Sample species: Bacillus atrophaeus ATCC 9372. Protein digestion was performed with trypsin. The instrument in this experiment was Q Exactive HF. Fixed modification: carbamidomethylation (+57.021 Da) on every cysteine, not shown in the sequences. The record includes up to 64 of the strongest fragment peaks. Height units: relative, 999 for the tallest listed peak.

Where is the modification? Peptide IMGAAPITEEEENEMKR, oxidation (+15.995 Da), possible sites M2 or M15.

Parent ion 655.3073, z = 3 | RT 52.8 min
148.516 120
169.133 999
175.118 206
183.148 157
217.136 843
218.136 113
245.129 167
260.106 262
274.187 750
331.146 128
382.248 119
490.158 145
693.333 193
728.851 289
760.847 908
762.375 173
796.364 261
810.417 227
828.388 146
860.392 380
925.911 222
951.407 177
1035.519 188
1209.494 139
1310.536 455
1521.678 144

The site turns out to be M15: IMGAAPITEEEENEM[+15.9949]KR. Evidence: y12++ at 760.847, y15++ at 860.392 and y10 at 1310.536. Fits M15. Does not fit M2.

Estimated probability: 99%
Fragment matches: 760.847 y12++; 217.136 a2; 1310.536 y10; 860.392 y15++; 260.106 internal-MGA; 796.364 y13++; 925.911 y16++; 175.118 y1; 693.333 y5; 951.407 y7; 245.129 b2; 828.388 y15-CH4SO++; 1209.494 y9